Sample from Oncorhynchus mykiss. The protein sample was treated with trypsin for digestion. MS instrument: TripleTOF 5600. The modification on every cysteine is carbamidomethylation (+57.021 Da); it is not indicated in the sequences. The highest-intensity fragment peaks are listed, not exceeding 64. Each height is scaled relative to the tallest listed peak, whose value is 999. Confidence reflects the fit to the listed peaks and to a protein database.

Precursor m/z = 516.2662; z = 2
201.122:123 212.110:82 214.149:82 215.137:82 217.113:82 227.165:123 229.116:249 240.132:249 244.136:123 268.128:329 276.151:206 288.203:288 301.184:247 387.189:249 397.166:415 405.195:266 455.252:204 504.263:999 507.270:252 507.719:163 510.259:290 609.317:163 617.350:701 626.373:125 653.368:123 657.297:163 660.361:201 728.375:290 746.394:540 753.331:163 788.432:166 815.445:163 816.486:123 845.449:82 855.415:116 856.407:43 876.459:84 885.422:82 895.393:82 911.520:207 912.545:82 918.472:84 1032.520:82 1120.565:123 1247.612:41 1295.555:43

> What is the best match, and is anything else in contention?
EGVELVEEK
Reliability: 0.99

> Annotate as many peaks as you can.
mz,ion
504.263,y4
617.350,y5
746.394,y6
397.166,b4-H2O
268.128,b3-H2O
510.259,b5-H2O
728.375,y6-H2O
405.195,y3
507.270,precursor-H2O^2
229.116,internal VE
387.189,y3-H2O
276.151,y2
609.317,b6-H2O
201.122,internal VE-CO
845.449,y7
885.422,b8

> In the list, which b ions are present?
b8.

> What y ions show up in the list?
y2, y3, y4, y5, y6 and y7.

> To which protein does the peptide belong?
5'-3' exoribonuclease (A0A8C7UNE6), residues 124 to 132; number of other genes with the same peptide: 12.

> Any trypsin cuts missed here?
No missed cleavages.